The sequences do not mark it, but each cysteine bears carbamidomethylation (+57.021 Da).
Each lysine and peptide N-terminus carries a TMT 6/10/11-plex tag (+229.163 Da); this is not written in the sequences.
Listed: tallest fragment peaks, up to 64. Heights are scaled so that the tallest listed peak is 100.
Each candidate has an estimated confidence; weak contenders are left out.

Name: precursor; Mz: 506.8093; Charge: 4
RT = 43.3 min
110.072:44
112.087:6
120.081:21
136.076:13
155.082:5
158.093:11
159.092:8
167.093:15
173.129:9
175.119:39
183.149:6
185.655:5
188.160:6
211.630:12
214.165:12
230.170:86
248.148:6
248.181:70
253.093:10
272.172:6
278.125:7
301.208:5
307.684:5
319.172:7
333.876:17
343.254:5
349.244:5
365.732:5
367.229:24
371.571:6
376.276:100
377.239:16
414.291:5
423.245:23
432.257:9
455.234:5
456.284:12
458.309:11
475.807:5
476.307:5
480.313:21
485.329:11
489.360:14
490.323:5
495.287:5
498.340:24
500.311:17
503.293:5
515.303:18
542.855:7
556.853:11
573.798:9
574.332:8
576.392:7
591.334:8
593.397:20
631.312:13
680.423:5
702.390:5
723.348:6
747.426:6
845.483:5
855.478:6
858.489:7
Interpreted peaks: 175.119 -> y1; 319.172 -> y3; 432.257 -> y4; 503.293 -> y5; 574.332 -> y6; 702.390 -> y7; 367.229 -> b1; 495.287 -> b2; 248.148 -> b2^2; 500.311 -> b4^2; 333.876 -> b4^3; 556.853 -> b5^2; 371.571 -> b5^3; 158.093 -> y1-NH3; 110.072 -> imm. H; 112.087 -> imm. R-NH3; 120.081 -> imm. F; 230.170 -> whole tag
Interpretation: HQFKIPLQAAIGSR - 99%
Calculated mass: 2023.2097 Da
Bonds covered: 10 of 13
Neutral mass: 2023.208 Da

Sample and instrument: Organism(s): Synechococcus elongatus PCC 7942 = FACHB-805. Recorded for this sample: strain: PCC 7942. The digesting enzyme was trypsin. Measurements were performed with Q Exactive HF as the instrument.